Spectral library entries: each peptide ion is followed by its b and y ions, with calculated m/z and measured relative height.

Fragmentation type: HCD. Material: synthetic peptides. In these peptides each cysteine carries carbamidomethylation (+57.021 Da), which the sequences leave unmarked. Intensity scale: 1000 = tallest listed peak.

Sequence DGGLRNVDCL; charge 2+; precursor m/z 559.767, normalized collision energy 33
1) 132.102|305 = y1
2) 173.056|153 = b2
3) 230.077|244 = b3
4) 292.133|604 = y2
5) 307.156|22 = b6^2
6) 343.161|30 = b4
7) 356.690|71 = b7^2
8) 407.159|67 = y3
9) 414.204|164 = b8^2
10) 473.742|6 = y8^2
11) 494.219|22 = b9^2
12) 499.262|120 = b5
13) 613.305|198 = b6
14) 620.271|3 = y5
15) 712.374|423 = b7
16) 776.372|99 = y6
17) 827.401|1000 = b8
18) 889.456|21 = y7
19) 946.477|30 = y8
20) 987.431|170 = b9
21) 1003.499|3 = y9

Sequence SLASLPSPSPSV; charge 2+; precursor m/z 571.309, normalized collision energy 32
1) 118.086|54 = y1
2) 201.123|1000 = b2
3) 272.160|278 = b3
4) 302.171|292 = y3
5) 359.193|144 = b4
6) 389.203|56 = y4
7) 472.277|55 = b5
8) 486.256|135 = y5
9) 670.341|434 = y7
10) 783.425|96 = y8
11) 870.457|143 = y9
12) 941.494|389 = y10

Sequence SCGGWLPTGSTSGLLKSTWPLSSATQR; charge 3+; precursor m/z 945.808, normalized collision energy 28
1) 159.092|29 = immonium W
2) 175.119|13 = y1
3) 248.070|66 = b2
4) 303.178|5 = y2
5) 305.091|24 = b3
6) 362.113|53 = b4
7) 404.225|7 = y3
8) 430.235|17 = y8^2
9) 475.262|6 = y4
10) 523.275|10 = y9^2
11) 548.192|130 = b5
12) 562.294|14 = y5
13) 649.326|25 = y6
14) 661.276|157 = b6
15) 681.362|20 = y12^2
16) 737.904|12 = y13^2
17) 762.410|10 = y7
18) 822.957|9 = y15^2
19) 859.463|178 = y8
20) 866.473|10 = y16^2
21) 960.513|15 = y18^2
22) 989.024|54 = y19^2
23) 1039.547|38 = y20^2
24) 1045.542|46 = y9
25) 1088.074|1000 = y21^2
26) 1144.616|199 = y22^2
27) 1146.590|26 = y10
28) 1233.622|64 = y11
29) 1237.656|31 = y23^2
30) 1266.166|27 = y24^2
31) 1294.677|87 = y25^2
32) 1361.717|28 = y12
33) 1474.801|16 = y13
34) 1644.907|5 = y15

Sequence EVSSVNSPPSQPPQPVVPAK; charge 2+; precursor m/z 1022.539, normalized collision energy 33
1) 147.113|96 = y1
2) 218.150|60 = y2
3) 229.118|59 = b2
4) 315.203|733 = y3
5) 316.150|45 = b3
6) 403.182|66 = b4
7) 414.271|128 = y4
8) 502.251|29 = b5
9) 610.392|230 = y6
10) 671.380|398 = y13^2
11) 703.326|67 = b7
12) 835.504|57 = y8
13) 932.556|1000 = y9
14) 1112.522|68 = b11
15) 1147.647|26 = y11
16) 1244.700|144 = y12
17) 1341.753|684 = y13
18) 1428.785|108 = y14
19) 1542.828|72 = y15

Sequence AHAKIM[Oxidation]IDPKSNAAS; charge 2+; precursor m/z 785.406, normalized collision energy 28
1) 177.087|16 = y2
2) 209.103|448 = b2
3) 280.140|294 = b3
4) 408.235|120 = b4
5) 449.199|20 = y5
6) 521.319|173 = b5
7) 561.310|59 = b10^2
8) 577.294|32 = y6
9) 604.826|32 = b11^2
10) 645.840|35 = y12^2
11) 661.848|53 = b12^2
12) 668.355|100 = b6
13) 674.347|1000 = y7
14) 681.358|152 = y13^2
15) 697.366|200 = b13^2
16) 732.885|368 = b14^2
17) 749.888|40 = y14^2
18) 781.439|130 = b7
19) 789.374|66 = y8
20) 896.466|758 = b8
21) 902.458|38 = y9
22) 1049.493|94 = y10
23) 1121.614|66 = b10
24) 1162.577|92 = y11
25) 1290.672|55 = y12
26) 1361.709|40 = y13

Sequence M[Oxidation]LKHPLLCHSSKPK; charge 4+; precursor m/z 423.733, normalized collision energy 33
1) 147.113|307 = y1
2) 244.166|927 = y2
3) 261.127|115 = b2
4) 312.170|154 = b5^2
5) 368.712|134 = b6^2
6) 389.222|354 = b3
7) 389.550|1000 = y10^3
8) 422.211|221 = y7^2
9) 459.293|316 = y4
10) 478.753|469 = y8^2
11) 526.281|545 = b4
12) 535.295|508 = y9^2
13) 546.325|720 = y5
14) 583.821|593 = y10^2
15) 652.351|201 = y11^2
16) 843.414|150 = y7

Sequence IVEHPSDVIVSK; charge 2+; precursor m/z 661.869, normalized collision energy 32
1) 147.113|264 = y1
2) 213.160|292 = b2
3) 234.145|730 = y2
4) 333.213|281 = y3
5) 342.202|54 = b3
6) 389.690|18 = b7^2
7) 422.742|63 = y8^2
8) 439.224|30 = b8^2
9) 446.297|99 = y4
10) 479.261|414 = b4
11) 491.272|319 = y9^2
12) 495.766|15 = b9^2
13) 545.366|93 = y5
14) 555.793|133 = y10^2
15) 576.314|12 = b5
16) 588.817|7 = b11^2
17) 605.327|149 = y11^2
18) 660.393|31 = y6
19) 663.346|17 = b6
20) 747.425|78 = y7
21) 778.373|213 = b7
22) 844.477|1000 = y8
23) 877.441|427 = b8
24) 981.536|120 = y9
25) 990.525|336 = b9
26) 1089.594|127 = b10
27) 1110.579|101 = y10
28) 1176.626|21 = b11
29) 1209.647|11 = y11

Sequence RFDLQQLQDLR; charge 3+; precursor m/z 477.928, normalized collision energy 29
1) 175.119|133 = y1
2) 210.106|11 = b3^2
3) 266.148|10 = y4^2
4) 288.203|840 = y2
5) 304.177|47 = b2
6) 322.690|16 = y5^2
7) 330.677|125 = b5^2
8) 394.706|41 = b6^2
9) 403.230|302 = y3
10) 419.204|807 = b3
11) 531.289|856 = y4
12) 532.288|1000 = b4
13) 644.373|572 = y5
14) 660.346|581 = b5
15) 772.431|363 = y6
16) 788.405|496 = b6
17) 901.489|50 = b7

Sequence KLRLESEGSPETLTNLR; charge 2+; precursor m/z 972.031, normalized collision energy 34
1) 175.119|1000 = y1
2) 288.203|175 = y2
3) 398.287|379 = b3
4) 402.246|96 = y3
5) 503.294|167 = y4
6) 613.822|76 = b11^2
7) 616.378|161 = y5
8) 640.414|362 = b5
9) 664.346|153 = b12^2
10) 717.425|491 = y6
11) 720.888|61 = b13^2
12) 771.412|91 = b14^2
13) 851.442|133 = y15^2
14) 856.489|327 = b7
15) 907.984|139 = y16^2
16) 943.521|402 = y8
17) 1000.542|241 = b9
18) 1030.553|88 = y9
19) 1087.574|550 = y10
20) 1216.617|113 = y11
21) 1226.638|188 = b11
22) 1303.649|331 = y12
23) 1327.685|66 = b12
24) 1432.691|81 = y13

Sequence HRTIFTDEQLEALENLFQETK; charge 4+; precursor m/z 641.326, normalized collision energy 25
1) 147.113|103 = y1
2) 248.160|59 = y2
3) 326.669|45 = y5^2
4) 376.853|23 = b9^3
5) 377.203|80 = y3
6) 383.211|25 = y6^2
7) 414.547|66 = b10^3
8) 436.225|24 = b7^2
9) 457.561|122 = b11^3
10) 481.241|108 = b12^3
11) 500.746|56 = b8^2
12) 504.753|33 = y8^2
13) 505.262|132 = y4
14) 508.299|18 = b4
15) 518.935|26 = b13^3
16) 561.295|28 = y9^2
17) 561.949|39 = b14^3
18) 564.775|432 = b9^2
19) 596.814|30 = y10^2
20) 621.317|289 = b10^2
21) 652.330|493 = y5
22) 655.367|17 = b5
23) 685.839|591 = b11^2
24) 721.357|1000 = b12^2
25) 765.414|110 = y6
26) 777.899|237 = b13^2
27) 842.420|211 = b14^2
28) 879.457|297 = y7
29) 899.442|348 = b15^2
30) 1008.500|194 = y8
31) 1121.584|46 = y9
32) 1192.621|50 = y10
33) 1370.670|21 = b11